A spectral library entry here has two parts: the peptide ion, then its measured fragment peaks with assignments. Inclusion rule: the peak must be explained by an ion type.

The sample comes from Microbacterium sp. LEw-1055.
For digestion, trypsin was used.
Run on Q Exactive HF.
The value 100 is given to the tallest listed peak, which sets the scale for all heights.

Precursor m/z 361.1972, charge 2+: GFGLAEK
84.081(5) = imm(K-NH3) / 86.097(100) = imm(L/I) / 120.081(12) = imm(F) /
129.102(11) = y1-H2O / 130.086(3) = y1-NH3 / 147.113(5) = y1 /
258.144(13) = y2-H2O / 262.118(11) = b3 / 276.154(12) = y2
Confidence: 0.95

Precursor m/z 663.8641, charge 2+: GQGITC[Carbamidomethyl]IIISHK
110.071(36) = imm(H) / 129.102(24) = y1-H2O / 169.061(67) = b2-NH3 /
186.087(100) = b2 / 225.097(33) = b3-H2O / 243.108(79) = b3 /
262.086(19) = int. TC[Carbamidomethyl] / 266.161(17) = y2-H2O / 284.168(26) = y2 /
371.202(65) = y3 / 597.370(26) = y5 / 971.530(24) = y8
Confidence: 0.99

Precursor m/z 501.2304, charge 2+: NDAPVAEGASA
70.066(18) = imm(P) / 72.081(18) = imm(V) / 87.056(5) = a1 /
90.055(19) = y1 / 102.055(15) = imm(E) / 159.077(38) = y2-H2O /
169.134(33) = int. PV-CO / 177.087(100) = y2 / 187.071(5) = int. DA /
197.128(21) = int. PV / 202.083(15) = a2 / 230.078(52) = b2 /
258.108(9) = int. AEG / 268.166(27) = int. APV / 284.088(8) = b3-NH3 /
287.135(15) = y4-H2O / 301.114(29) = b3 / 397.207(18) = int. PVAE /
398.167(6) = b4 / 568.272(6) = b6
Confidence: 0.99

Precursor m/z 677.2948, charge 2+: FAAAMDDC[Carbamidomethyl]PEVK
104.053(12) = imm(M) / 115.087(8) = int. AA-CO / 120.081(100) = imm(F) /
129.102(4) = y1-H2O / 143.082(5) = int. AA / 147.113(5) = y1 /
191.118(35) = a2 / 219.113(49) = b2 / 227.103(5) = int. PE /
246.181(13) = y2 / 290.150(19) = b3 / 326.171(5) = int. PEV /
472.275(14) = y4 / 632.306(5) = y5 / 862.360(10) = y7 /
993.408(5) = y8 / 1135.477(5) = y10
Confidence: 0.99